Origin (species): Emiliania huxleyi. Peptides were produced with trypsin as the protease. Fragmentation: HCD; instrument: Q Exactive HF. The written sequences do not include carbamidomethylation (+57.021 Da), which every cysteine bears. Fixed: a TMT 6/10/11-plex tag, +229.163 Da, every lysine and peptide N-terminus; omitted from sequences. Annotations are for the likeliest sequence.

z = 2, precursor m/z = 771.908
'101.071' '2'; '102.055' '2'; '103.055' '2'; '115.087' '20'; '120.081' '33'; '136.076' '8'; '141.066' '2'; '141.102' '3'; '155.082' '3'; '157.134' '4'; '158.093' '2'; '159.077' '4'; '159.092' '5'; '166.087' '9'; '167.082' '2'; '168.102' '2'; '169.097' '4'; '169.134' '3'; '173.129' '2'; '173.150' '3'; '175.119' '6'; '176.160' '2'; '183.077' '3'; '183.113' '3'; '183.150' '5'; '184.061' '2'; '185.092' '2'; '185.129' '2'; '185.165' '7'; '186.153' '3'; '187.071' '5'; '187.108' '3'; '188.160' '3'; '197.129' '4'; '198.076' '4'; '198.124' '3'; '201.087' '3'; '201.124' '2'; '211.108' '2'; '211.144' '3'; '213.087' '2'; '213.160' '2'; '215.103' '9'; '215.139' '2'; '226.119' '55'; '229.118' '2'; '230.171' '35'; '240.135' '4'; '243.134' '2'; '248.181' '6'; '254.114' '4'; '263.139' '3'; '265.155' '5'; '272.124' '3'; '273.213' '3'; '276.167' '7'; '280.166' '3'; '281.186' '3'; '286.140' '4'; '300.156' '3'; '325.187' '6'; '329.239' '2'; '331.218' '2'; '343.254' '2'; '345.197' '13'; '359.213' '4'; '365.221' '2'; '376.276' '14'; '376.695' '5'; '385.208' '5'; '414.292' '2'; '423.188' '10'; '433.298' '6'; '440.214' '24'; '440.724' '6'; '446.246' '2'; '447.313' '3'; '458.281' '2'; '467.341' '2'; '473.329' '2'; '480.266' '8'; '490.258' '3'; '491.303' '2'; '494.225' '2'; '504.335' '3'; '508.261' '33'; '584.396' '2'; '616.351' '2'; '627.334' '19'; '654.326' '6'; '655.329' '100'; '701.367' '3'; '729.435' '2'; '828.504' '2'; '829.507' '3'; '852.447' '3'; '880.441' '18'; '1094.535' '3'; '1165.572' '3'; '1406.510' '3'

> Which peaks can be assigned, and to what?
166.087 (y1); 265.155 (y2); 345.197 (b1); 508.261 (b2); 655.329 (b3); 880.441 (b5); 1094.535 (b7); 1165.572 (b8); 480.266 (a2); 627.334 (a3); 852.447 (a5); 286.140 (internal VDA); 300.156 (internal DAI); 325.187 (internal PQV); 440.214 (internal PQVD); 101.071 (Q immonium); 120.081 (F immonium); 136.076 (Y immonium); 230.171 (tag ion)

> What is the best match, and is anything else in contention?
DYFPQVDAIVF, 99%

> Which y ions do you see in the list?
y1 and y2.

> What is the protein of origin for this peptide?
Sar1 GTPase (Sar1a-2, R1F2D0), residues 83 to 93.

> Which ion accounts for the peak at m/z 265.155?
m/z 265.155 represents y2, namely the last 2 residues (VF), charge 1+.